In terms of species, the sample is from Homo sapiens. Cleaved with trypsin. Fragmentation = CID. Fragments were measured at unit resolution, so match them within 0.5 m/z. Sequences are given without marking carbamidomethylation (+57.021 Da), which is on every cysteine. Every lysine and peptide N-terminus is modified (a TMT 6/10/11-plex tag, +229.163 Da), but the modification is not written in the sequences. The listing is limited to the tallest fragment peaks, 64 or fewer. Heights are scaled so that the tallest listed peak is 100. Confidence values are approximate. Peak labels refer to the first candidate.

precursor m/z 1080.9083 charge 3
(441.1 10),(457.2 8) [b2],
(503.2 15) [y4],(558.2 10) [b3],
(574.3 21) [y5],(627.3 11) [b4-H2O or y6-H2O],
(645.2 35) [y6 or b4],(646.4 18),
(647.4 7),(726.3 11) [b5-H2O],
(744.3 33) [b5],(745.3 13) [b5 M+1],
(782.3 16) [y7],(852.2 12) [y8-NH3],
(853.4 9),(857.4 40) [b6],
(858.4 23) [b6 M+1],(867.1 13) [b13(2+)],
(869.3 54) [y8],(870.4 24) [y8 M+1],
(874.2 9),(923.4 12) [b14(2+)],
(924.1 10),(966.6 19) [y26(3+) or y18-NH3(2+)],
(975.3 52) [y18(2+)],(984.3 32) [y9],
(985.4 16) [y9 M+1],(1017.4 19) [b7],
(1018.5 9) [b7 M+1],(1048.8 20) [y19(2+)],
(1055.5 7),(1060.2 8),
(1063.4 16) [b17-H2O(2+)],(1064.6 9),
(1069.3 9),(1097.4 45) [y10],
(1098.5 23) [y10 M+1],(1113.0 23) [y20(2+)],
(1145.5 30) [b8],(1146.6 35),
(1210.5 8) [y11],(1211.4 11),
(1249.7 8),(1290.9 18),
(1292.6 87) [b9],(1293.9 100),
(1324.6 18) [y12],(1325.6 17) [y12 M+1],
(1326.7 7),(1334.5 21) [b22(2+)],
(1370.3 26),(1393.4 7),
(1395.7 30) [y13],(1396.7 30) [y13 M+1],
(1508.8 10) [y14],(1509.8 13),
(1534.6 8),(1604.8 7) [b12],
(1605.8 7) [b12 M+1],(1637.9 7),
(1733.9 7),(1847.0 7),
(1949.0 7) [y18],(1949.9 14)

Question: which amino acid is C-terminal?
Arginine [R].

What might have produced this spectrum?
NITSVLCQFPSQQIANILDSHAATLNR [firm]

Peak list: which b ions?
b2, b3, b5, b6, b7, b8, b9, b12, b13, b14 and b22.

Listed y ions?
y4, y5, y7, y8, y9, y10, y11, y12, y13, y14, y18, y19 and y20.

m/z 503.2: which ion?
The ion y4 gives the peak at m/z 503.2; it corresponds to the last 4 residues (TLNR), charge 1+.